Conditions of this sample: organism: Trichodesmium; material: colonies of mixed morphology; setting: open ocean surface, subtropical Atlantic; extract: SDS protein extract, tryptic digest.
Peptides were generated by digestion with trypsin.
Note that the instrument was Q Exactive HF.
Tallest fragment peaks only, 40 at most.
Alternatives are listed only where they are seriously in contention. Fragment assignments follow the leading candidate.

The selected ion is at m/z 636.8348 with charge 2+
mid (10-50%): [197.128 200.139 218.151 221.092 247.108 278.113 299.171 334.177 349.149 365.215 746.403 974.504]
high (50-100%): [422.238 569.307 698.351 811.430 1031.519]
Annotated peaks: no assignments
Candidate sequences: none found
Measured neutral mass: 1271.655 Da